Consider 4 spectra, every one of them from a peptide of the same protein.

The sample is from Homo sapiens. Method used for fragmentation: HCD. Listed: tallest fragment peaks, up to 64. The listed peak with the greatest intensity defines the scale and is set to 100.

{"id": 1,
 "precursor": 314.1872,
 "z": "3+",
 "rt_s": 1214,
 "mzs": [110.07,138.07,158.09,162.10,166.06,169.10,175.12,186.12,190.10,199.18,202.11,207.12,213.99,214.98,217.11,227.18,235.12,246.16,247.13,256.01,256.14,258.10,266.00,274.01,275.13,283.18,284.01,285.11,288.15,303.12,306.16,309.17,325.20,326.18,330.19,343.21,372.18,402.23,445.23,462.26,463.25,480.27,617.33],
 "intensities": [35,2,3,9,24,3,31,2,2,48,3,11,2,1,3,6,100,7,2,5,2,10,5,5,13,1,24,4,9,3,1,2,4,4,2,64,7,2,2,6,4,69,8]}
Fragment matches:
175.12,y1 +R
246.16,y2 +A
343.21,y3 +P
480.27,y4 +H
617.33,y5 +H
309.17,y5++
227.18,b2 +IL
158.09,y1-NH3
325.20,y3-H2O
326.18,y3-NH3
462.26,y4-H2O
463.25,y4-NH3
199.18,a2
169.10,internal PA
207.12,internal PH-CO
235.12,internal PH
247.13,internal HH-CO
275.13,internal HH
306.16,internal HPA
372.18,internal PHH
110.07,imm(H)
Rank 1: ILPHHPAR (very strong, 99%)

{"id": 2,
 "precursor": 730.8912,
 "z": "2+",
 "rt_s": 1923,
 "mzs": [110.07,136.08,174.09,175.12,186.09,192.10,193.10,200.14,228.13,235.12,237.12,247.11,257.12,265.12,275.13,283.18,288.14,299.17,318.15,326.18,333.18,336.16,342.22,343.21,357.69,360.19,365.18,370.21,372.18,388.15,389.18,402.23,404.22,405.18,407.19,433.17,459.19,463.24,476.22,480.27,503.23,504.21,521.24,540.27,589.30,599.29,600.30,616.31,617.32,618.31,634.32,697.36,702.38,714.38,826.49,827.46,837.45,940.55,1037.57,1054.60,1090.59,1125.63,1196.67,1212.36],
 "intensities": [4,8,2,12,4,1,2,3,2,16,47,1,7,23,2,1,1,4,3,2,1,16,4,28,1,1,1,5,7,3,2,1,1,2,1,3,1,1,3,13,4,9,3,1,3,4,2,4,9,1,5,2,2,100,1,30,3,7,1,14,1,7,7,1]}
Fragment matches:
175.12,y1 +R
343.21,y3 +PA
480.27,y4 +H
714.38,y6 +PH
357.69,y6++
827.46,y7 +L
940.55,y8 +I
1054.60,y9 +N
1125.63,y10 +A
1196.67,y11 +A
265.12,b2 +TY
336.16,b3 +A
407.19,b4 +A
521.24,b5 +N
634.32,b6 +I
326.18,y3-NH3
463.24,y4-NH3
600.30,y5-NH3
697.36,y6-NH3
1037.57,y9-NH3
247.11,b2-H2O
318.15,b3-H2O
389.18,b4-H2O
503.23,b5-H2O
504.21,b5-NH3
616.31,b6-H2O
237.12,a2
186.09,internal AN
200.14,internal NI-CO
228.13,internal NI
235.12,internal PH
257.12,internal AAN
275.13,internal HH
299.17,internal ANI
370.21,internal AANI
372.18,internal PHH
540.27,internal PHHPA
110.07,imm(H)
136.08,imm(Y)
Rank 1: TYAANILPHHPAR (very strong, 99%)

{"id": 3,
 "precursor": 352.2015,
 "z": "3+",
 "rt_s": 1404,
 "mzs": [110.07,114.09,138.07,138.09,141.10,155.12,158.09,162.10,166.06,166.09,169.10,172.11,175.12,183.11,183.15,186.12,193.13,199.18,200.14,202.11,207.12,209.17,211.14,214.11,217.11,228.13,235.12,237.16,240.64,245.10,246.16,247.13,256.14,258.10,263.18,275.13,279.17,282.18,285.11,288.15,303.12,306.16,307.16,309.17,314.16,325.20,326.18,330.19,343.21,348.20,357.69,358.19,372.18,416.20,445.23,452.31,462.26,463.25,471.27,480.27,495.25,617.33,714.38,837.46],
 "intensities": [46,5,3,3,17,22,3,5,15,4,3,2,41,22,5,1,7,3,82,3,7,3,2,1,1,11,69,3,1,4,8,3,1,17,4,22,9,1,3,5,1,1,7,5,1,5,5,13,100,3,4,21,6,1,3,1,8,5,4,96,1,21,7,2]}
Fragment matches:
175.12,y1 +R
246.16,y2 +A
343.21,y3 +P
172.11,y3++
480.27,y4 +H
240.64,y4++
617.33,y5 +H
309.17,y5++
714.38,y6 +P
357.69,y6++
228.13,b2 +NI
158.09,y1-NH3
325.20,y3-H2O
326.18,y3-NH3
462.26,y4-H2O
463.25,y4-NH3
200.14,a2
141.10,internal PA-CO
169.10,internal PA
183.15,internal LP-CO
207.12,internal PH-CO
211.14,internal LP
235.12,internal PH
247.13,internal HH-CO
275.13,internal HH
306.16,internal HPA
348.20,internal LPH
372.18,internal PHH
110.07,imm(H)
Rank 1: NILPHHPAR (very strong, 99%)

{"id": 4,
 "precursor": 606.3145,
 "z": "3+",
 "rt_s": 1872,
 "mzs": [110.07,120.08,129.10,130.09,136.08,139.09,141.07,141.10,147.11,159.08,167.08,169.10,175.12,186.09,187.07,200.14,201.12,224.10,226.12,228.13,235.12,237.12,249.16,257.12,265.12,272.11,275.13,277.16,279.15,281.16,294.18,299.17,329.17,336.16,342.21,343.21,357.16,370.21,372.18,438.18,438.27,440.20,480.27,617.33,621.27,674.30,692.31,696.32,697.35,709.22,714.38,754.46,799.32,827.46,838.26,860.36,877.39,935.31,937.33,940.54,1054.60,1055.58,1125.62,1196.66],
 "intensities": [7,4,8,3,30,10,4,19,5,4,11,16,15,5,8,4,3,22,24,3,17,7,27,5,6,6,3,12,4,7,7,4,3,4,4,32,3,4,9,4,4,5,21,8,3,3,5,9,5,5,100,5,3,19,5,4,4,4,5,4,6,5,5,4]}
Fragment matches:
175.12,y1 +R
343.21,y3 +PA
480.27,y4 +H
617.33,y5 +H
714.38,y6 +P
827.46,y7 +L
940.54,y8 +I
1054.60,y9 +N
1125.62,y10 +A
1196.66,y11 +A
169.10,b2 +PA
226.12,b3 +G
357.16,b4 +M
621.27,b6 +TY
692.31,b7 +A
877.39,b9 +AN
440.20,b5-H2O
674.30,b7-H2O
860.36,b9-NH3
141.10,a2
329.17,a4
186.09,internal AN
200.14,internal NI-CO
228.13,internal NI
235.12,internal PH
237.12,internal TY-CO
257.12,internal AAN
265.12,internal TY
275.13,internal HH
299.17,internal ANI
336.16,internal TYA
370.21,internal AANI
372.18,internal PHH
438.27,internal NILP
110.07,imm(H)
136.08,imm(Y)
Rank 1: PAGMTYAANILPHHPAR (very strong, 99%)

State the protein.
Acid-sensing ion channel 1 (ASIC1, P78348).

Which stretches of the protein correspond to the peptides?
PAGMTYAANILPHHPAR (504-520), TYAANILPHHPAR (508-520), NILPHHPAR (512-520), ILPHHPAR (513-520).

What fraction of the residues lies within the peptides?
Coverage 3% (17/528 residues).